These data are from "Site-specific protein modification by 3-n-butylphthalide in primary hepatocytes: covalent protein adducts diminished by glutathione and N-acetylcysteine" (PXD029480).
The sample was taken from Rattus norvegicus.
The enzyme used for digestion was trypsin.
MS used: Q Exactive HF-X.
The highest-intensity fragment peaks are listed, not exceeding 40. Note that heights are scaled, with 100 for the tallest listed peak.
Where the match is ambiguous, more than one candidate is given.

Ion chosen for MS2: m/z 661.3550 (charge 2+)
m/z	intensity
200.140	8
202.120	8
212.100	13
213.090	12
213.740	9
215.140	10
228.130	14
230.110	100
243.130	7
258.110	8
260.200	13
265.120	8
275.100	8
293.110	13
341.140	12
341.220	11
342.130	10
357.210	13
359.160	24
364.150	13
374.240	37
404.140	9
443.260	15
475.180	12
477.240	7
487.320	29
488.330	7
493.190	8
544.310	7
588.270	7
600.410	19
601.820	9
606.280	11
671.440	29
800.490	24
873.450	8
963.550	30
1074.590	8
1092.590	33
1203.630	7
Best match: TQEYEALLNIK (near certain, 99%)
PTMs: none
Elemental formula: C59H96N14O20
Calculated monoisotopic mass: 1320.6925 Da
Precursor mass error: +2.2 ppm
Explained intensity: 75%
Protein: Keratin, type I cytoskeletal 18 (Krt18, Q5BJY9)
Residues: 353-363
Annotation: y2 at 260.20, y3 at 374.24, y4 at 487.32, y5 at 600.41, y6 at 671.44, y7 at 800.49, y8 at 963.55, y9 at 1092.59, b2 at 230.11, b3 at 359.16, y3-NH3 at 357.21, y9-H2O at 1074.59, y10-NH3 at 1203.63, y10-H2O 2+ at 601.82, b2-H2O at 212.10, b2-NH3 at 213.09, b3-H2O at 341.14, b3-NH3 at 342.13, a2 at 202.12, int QE at 258.11, int LLN at 341.22, int YEA at 364.15, int EYEA at 493.19